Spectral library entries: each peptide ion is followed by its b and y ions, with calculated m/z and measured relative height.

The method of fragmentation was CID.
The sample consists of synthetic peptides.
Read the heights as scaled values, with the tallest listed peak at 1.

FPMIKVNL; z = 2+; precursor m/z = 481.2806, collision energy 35
245.13; 0.12 [b2+] / 246.14; 0.03 [y2+]
345.21; 0.01 [y3+] / 359.22; 0.08 [y6++]
376.17; 0.04 [b3+] / 407.75; 1.00 [y7++]
415.73; 0.28 [b7++] / 473.31; 0.10 [y4+]
489.25; 0.03 [b4+] / 586.39; 0.17 [y5+]
617.35; 0.01 [b5+] / 716.42; 0.03 [b6+]
717.43; 0.42 [y6+] / 814.49; 0.07 [y7+]
830.46; 0.04 [b7+]

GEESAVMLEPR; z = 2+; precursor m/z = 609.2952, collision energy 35
175.12; 0.01 [y1+] / 187.07; 0.03 [b2+]
272.17; 0.60 [y2+] / 316.11; 0.04 [b3+]
401.21; 0.94 [y3+] / 403.15; 0.04 [b4+]
451.74; 0.01 [y8++] / 474.18; 0.22 [b5+]
514.30; 0.47 [y4+] / 516.26; 0.14 [y9++]
573.25; 0.55 [b6+] / 580.78; 0.03 [y10++]
645.34; 0.81 [y5+] / 704.29; 0.32 [b7+]
744.41; 0.69 [y6+] / 815.44; 0.14 [y7+]
817.38; 1.00 [b8+] / 902.48; 0.15 [y8+]
946.42; 0.74 [b9+] / 1031.52; 0.05 [y9+]
1043.47; 0.02 [b10+]

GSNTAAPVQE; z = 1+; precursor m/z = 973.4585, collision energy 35
472.24; 1.00 [y4+] / 502.23; 0.02 [b6+]
543.28; 0.23 [y5+] / 614.31; 0.04 [y6+]
698.35; 0.13 [b8+] / 715.36; 0.03 [y7+]
826.41; 0.21 [b9+] / 829.41; 0.02 [y8+]
916.44; 0.01 [y9+]

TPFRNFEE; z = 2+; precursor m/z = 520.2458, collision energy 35
148.06; 0.05 [y1+] / 199.11; 0.07 [b2+]
277.10; 0.12 [y2+] / 346.18; 0.07 [b3+]
382.20; 0.12 [b6++] / 421.20; 0.09 [y6++]
424.17; 0.21 [y3+] / 446.72; 1.00 [b7++]
469.72; 0.62 [y7++] / 502.28; 0.72 [b4+]
538.21; 0.05 [y4+] / 616.32; 0.05 [b5+]
694.32; 0.16 [y5+] / 763.39; 0.26 [b6+]
841.38; 0.24 [y6+] / 892.43; 0.47 [b7+]
938.44; 0.02 [y7+]

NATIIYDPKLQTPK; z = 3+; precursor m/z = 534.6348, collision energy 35
186.09; 0.05 [b2+] / 287.14; 0.03 [b3+]
345.21; 0.01 [y3+] / 400.22; 0.02 [b4+]
406.26; 0.55 [y7++] / 463.77; 0.05 [y8++]
473.27; 0.03 [y4+] / 508.77; 0.03 [b9++]
513.30; 0.06 [b5+] / 545.30; 0.07 [y9++]
586.36; 0.01 [y5+] / 601.84; 0.33 [y10++]
658.38; 0.41 [y11++] / 708.91; 1.00 [y12++]
744.43; 0.05 [y13++] / 791.39; 0.03 [b7+]
811.50; 0.02 [y7+]

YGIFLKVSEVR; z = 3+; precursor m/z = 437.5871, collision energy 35
221.09; 0.17 [b2+] / 245.63; 0.01 [y4++]
274.19; 0.14 [y2+] / 295.17; 0.04 [y5++]
334.18; 0.08 [b3+] / 359.22; 0.04 [y6++]
361.72; 0.02 [b6++] / 403.23; 0.05 [y3+]
411.25; 0.03 [b7++] / 415.76; 0.16 [y7++]
481.24; 0.03 [b4+] / 489.29; 1.00 [y8++]
490.26; 0.17 [y4+] / 519.29; 0.02 [b9++]
545.83; 0.44 [y9++] / 574.35; 0.63 [y10++]
589.33; 0.08 [y5+] / 594.33; 0.03 [b5+]
717.43; 0.01 [y6+] / 722.42; 0.03 [b6+]